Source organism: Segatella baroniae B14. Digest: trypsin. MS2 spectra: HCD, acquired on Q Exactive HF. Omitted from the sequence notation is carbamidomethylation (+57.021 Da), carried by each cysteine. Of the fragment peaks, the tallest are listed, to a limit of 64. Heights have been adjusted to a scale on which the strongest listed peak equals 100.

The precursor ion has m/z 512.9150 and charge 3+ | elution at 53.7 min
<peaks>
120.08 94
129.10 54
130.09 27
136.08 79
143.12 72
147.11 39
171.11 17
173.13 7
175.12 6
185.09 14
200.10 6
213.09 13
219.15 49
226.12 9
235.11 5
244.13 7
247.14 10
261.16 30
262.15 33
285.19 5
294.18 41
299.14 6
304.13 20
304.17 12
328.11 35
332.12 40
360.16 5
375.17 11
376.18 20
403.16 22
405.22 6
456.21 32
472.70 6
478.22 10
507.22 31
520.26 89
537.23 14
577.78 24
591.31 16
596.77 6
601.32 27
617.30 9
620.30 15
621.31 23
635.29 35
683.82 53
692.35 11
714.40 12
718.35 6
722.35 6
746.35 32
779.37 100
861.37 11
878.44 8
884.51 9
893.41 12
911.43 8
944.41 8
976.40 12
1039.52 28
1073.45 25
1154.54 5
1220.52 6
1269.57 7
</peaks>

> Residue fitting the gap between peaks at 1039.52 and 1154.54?
The gap is 115.02, which matches aspartate (D), residue mass 115.03.

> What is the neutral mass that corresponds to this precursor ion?
The expression (m/z − 1.00728) × 3 evaluates to 1535.723 Da.

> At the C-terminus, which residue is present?
K, that is, lysine.

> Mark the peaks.
147.11,y1 +K
294.18,y2 +F
1039.52,y8
520.26,y8++
1154.54,y9 +D
577.78,y9++
1269.57,y10 +D
635.29,y10++
683.82,y11++ +P
456.21,y11+++
171.11,b2 +AV
129.10,y1-H2O
130.09,y1-NH3
405.22,y3-H2O
143.12,a2
328.11,int PDD
617.30,int PSRFE
746.35,int PSRFEE
120.08,Imm-F

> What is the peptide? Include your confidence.
AVPDDPSRFEEFK, very high
Probable second peptide in the scan: FVGMLTDSR/2 at m/z 513.26, with y1 175.12, b2 247.14, y2 262.15, b3 304.17, y4 478.22, y5 591.31, y6 722.35, y7 779.37, y8 878.44